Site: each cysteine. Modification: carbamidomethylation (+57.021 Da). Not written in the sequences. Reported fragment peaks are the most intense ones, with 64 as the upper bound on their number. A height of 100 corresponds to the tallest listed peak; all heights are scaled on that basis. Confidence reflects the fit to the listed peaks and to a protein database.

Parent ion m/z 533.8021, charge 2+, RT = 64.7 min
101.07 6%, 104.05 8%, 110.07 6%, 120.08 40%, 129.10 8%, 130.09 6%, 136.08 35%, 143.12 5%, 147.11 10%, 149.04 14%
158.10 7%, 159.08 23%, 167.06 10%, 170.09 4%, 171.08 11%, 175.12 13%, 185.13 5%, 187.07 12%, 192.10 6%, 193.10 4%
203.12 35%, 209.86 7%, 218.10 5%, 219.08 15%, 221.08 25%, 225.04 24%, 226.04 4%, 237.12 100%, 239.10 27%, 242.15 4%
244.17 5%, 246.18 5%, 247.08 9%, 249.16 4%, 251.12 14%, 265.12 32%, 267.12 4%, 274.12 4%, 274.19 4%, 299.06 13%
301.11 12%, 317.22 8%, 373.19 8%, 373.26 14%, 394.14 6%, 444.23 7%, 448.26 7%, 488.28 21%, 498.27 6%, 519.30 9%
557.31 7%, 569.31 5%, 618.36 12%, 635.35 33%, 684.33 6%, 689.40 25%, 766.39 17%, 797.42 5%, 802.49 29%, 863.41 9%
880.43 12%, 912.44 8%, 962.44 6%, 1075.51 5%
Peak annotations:
147.11: y1 +K
246.18: y2 +V
317.22: y3 +A
448.26: y4 +M
519.30: y5 +A
618.36: y6 +V
689.40: y7 +A
802.49: y8 +L
265.12: b2 +TY
129.10: y1-H2O
130.09: y1-NH3
237.12: a2
242.15: int. AVA
274.12: int. AMA
373.19: int. AVAM
104.05: M immonium
136.08: Y immonium
Call: TYLAVAMAVK, 99%
Modified residues: none; Molecular formula: C49H83N11O13S; Calculated mass: 1065.5893 Da; Cleavages seen: 8 of 9; Protein's organism: Clostridioides difficile; Precursor neutral mass: 1065.590 Da
Another precursor seems to contribute: DANMFDVVR [z=2] - y1 175.12, b2 187.07, y2 274.19, b3 301.11, y3 373.26, y4 488.28, y5 635.35, y6 766.39, y7 880.43

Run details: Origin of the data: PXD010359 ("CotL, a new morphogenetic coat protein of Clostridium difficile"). The biological material was derived from Clostridioides difficile 630. Sample details: strain: 630; material: spores; extract: total spore proteins, urea 8 M. The enzyme used for digestion was trypsin. How were the spectra acquired? On Q Exactive HF, using HCD.